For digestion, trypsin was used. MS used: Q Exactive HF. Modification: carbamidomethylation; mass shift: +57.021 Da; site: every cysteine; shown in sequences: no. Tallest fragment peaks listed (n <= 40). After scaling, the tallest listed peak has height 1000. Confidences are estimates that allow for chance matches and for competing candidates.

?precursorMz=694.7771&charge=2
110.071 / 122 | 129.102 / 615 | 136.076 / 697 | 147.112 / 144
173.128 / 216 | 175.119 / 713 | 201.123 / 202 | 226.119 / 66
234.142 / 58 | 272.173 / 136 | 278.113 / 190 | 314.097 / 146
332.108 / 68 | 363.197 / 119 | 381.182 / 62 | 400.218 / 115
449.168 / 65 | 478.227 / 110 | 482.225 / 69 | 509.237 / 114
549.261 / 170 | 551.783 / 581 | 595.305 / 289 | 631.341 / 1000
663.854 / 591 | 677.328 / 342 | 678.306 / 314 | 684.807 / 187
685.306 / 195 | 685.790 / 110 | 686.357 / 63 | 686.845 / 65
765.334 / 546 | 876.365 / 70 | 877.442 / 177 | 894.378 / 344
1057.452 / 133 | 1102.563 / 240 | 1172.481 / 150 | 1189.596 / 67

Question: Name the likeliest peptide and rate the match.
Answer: {"ESDYESEADTSR": "99%"}

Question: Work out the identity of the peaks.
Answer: immonium Y = 136.076, y_1+ = 175.119, b_3-H2O+ = 314.097, b_3+ = 332.108, y_3+ = 363.197, y_4+ = 478.227, y_5+ = 549.261, y_6+ = 678.306, y_7+ = 765.334, y_8-H2O+ = 876.365, y_8+ = 894.378, y_9+ = 1057.452, y_10+ = 1172.481

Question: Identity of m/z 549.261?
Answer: That peak, m/z 549.261, is y_5+: the last 5 residues (ADTSR), charge 1+.

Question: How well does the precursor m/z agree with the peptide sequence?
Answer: Compared with the calculated m/z (694.7760), the error amounts to +1.5 ppm.

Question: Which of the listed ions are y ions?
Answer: y1, y3, y4, y5, y6, y7, y8, y9 and y10.